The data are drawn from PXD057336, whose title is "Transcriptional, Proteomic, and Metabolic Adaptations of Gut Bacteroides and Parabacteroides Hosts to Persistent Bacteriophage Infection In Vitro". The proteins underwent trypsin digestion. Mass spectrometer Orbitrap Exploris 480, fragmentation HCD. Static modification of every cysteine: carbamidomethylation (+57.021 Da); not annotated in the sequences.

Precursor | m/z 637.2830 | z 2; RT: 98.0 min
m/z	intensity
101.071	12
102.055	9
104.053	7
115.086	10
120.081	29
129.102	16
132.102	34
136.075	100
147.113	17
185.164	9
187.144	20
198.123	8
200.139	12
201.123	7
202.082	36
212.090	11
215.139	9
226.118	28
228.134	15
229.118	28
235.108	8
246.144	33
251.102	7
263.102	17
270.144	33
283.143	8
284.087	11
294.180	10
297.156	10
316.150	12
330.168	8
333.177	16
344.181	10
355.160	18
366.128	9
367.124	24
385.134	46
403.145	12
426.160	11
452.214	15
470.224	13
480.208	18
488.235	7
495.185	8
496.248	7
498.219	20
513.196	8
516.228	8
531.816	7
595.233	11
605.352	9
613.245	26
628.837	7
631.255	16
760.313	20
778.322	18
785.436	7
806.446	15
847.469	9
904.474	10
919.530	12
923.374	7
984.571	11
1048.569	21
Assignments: a1 (102.06), imm. F (120.08), y1 (132.10), imm. Y (136.08), internal TI-CO (187.14), internal SN (202.08), internal TI (215.14), y2-H2O (228.13), y2-NH3 (229.12), internal DF-CO (235.11), y2 (246.14), internal YS (251.10), internal DF (263.10), b3-H2O (284.09), y3-NH3 (316.15), internal DTI (330.17), y3 (333.18), b4-H2O (385.13), b4 (403.15), a5 (488.24), b5-H2O (498.22), internal DFYS (513.20), b5 (516.23), b6-H2O (613.25), b6 (631.26), b7-H2O (760.31), b7 (778.32), b8-H2O (923.37)
Candidates, best first:
#1 EGDTIDFYSNI (prob. 99%)
Formula: C56H80N12O22
Calculated monoisotopic mass: 1272.5510 Da
Precursor error: +0.3 ppm
Matched intensity: 56%
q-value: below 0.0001
Neutral mass: 1272.551 Da